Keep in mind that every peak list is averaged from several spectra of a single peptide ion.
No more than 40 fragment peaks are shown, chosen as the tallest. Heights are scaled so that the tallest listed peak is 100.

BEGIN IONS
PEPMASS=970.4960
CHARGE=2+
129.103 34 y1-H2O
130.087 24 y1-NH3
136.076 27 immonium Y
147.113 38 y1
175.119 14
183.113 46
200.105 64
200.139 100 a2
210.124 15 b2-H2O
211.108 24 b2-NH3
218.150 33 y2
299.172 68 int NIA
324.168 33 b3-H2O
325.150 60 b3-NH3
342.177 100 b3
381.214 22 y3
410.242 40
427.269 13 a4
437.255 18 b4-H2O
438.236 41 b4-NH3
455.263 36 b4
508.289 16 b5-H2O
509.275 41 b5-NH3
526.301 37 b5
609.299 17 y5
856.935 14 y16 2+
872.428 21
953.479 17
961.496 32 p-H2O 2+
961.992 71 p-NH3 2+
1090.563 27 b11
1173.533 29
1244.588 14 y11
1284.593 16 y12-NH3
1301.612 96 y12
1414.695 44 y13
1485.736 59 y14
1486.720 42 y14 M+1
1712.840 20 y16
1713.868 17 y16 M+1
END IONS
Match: QVNIAIGASVDQINNYAK with a sodium ion in place of a proton (+21.982 Da) (unlocalised)
Confidence in the match: 0.99
Taxon: Escherichia coli

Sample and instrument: The sample originates from Escherichia coli. Fragmentation by HCD.